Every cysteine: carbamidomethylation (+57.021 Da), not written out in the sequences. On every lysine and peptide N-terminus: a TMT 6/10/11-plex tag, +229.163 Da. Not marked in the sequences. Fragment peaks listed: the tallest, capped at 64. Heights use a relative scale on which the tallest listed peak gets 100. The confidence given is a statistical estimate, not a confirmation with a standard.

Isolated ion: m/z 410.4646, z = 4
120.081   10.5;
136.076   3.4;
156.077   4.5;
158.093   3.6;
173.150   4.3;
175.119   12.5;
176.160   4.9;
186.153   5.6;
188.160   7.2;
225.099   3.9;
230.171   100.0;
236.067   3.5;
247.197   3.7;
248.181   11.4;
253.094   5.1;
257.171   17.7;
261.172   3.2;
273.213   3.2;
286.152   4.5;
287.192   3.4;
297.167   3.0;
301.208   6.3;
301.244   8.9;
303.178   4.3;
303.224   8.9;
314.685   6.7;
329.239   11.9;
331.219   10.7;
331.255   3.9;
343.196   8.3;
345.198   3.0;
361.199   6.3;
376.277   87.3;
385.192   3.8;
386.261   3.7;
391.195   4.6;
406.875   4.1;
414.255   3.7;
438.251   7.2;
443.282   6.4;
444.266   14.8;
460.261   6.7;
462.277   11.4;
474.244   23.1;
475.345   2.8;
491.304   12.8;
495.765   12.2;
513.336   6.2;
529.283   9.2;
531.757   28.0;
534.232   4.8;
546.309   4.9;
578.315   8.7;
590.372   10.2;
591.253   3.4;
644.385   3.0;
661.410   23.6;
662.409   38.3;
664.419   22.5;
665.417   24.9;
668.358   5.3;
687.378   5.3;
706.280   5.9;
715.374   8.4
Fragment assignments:
230.171	tag ion
376.277	y1+
257.171	y2++
331.219	b1+
120.081	F immonium
529.283	b3-CH4SO+
303.224	a1+
314.685	y3++
513.336	y2+
534.232	int(DRFD)
414.255	b2-CH4SO+
Match: TM[Oxidation]DRFDDHK
Match confidence: very high
Precursor mass error: +3.4 ppm
Backbone bonds with an ion: 4 of 8
From protein: V-type proton ATPase subunit S1 (Atp6ap1, Q9R1Q9)
Residues: 445-453
Measured neutral mass: 1637.829 Da
Order not fixed by the main ion series: M2-D6

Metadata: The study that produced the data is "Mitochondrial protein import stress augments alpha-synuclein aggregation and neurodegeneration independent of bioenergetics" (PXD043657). Material from Mus musculus was analysed. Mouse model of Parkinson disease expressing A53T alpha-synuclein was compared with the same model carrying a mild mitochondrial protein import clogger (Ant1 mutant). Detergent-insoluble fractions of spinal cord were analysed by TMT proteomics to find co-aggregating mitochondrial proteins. Conditions of this sample: material: spinal cord, Triton X-100 insoluble fraction; extract: 0.5% Triton X-100 insoluble fraction. The proteins underwent trypsin digestion. Instrument used: Orbitrap Fusion Lumos.